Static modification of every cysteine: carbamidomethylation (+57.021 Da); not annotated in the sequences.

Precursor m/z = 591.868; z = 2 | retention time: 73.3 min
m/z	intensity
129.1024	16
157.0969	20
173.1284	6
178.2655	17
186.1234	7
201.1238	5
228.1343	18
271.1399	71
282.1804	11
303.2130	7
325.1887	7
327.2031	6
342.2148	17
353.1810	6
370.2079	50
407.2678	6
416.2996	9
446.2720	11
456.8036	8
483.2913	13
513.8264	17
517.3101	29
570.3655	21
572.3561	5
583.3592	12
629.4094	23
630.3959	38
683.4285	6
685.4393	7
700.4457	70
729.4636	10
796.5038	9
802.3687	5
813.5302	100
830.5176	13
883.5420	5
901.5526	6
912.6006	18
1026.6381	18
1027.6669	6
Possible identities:
* [Carbamyl]-LNVLANVIRK (prob. 0.90)
Mods: carbamylation on the N-terminus; Elemental formula: C52H95N17O14; Cleavages seen: 7 of 9; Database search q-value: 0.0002; Neutral mass: 1181.721 Da; Residues the ladder does not order: N6-V7, R9-K10
Interpreted peaks: 813.5302 is y7+, 271.1399 is b2+, 700.4457 is y6+, 370.2079 is b3+, 629.4094 is y5+, 157.0969 is b1+, 912.6006 is y8+, 1026.6381 is y9+, 342.2148 is a3+, 513.8264 is y9++, 129.1024 is a1+, 483.2913 is b4+, 583.3592 is parent-NH3++, 416.2996 is y3+, 796.5038 is y7-NH3+, 456.8036 is y8++, 303.2130 is y2+, 407.2678 is y7++, 327.2031 is int. NVL, 353.1810 is b3-NH3+

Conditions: The sample material stems from Mus musculus. The protease used was trypsin. The spectra come from Orbitrap Fusion Lumos, and fragmentation was by HCD.